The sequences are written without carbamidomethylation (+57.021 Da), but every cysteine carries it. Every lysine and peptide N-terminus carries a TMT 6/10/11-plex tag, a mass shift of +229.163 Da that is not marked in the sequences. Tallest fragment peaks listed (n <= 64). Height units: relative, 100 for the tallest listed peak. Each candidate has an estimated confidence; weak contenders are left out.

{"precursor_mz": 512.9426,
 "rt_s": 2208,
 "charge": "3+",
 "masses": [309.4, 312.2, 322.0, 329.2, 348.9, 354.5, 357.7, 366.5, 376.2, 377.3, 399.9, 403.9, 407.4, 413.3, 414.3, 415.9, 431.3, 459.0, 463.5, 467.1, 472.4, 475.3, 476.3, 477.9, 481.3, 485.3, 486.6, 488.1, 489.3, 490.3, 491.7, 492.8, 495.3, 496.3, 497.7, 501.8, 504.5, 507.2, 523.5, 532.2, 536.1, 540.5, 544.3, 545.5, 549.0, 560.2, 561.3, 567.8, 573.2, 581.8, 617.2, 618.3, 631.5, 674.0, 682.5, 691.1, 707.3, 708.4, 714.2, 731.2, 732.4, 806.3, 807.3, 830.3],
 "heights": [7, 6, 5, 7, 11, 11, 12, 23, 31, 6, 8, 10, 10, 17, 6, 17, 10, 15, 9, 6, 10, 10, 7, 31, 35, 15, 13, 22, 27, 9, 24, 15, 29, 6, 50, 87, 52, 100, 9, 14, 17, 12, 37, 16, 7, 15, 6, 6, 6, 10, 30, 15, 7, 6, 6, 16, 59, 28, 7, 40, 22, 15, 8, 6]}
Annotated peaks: 309.4 (y5²⁺), 312.2 (y2), 403.9 (b5²⁺), 413.3 (y3), 414.3 (y3 M+1), 415.9 (y7²⁺), 431.3 (b2), 489.3 (b7²⁺), 497.7 (y8²⁺), 507.2 (prec-H2O³⁺), 544.3 (b3), 545.5 (b3 M+1), 560.2 (y4), 561.3 (y4 M+1), 617.2 (y5), 618.3 (y5 M+1), 707.3 (b4), 708.4 (b4 M+1), 731.2 (y6), 806.3 (b5), 807.3 (b5 M+1), 830.3 (y7)
Proposed peptides:
* NSLYVNGFTHR, near certain
Elemental formula: C66[13C]4H106N19[15N]O19 | Matched intensity: 44% | Neutral mass: 1535.806 Da

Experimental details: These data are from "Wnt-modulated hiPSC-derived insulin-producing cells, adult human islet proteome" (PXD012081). The sample was taken from Homo sapiens. Sample details: run type: fraction series; material: hiPSC-derived pancreatic endocrine cells and adult pancreatic islets (mixed in TMT pool); extract: basic pH reversed-phase peptide fraction. The protease used was trypsin. Precursors were fragmented using CID; instrument: Orbitrap Fusion. Low-resolution MS/MS; allow 0.5 m/z on fragment masses.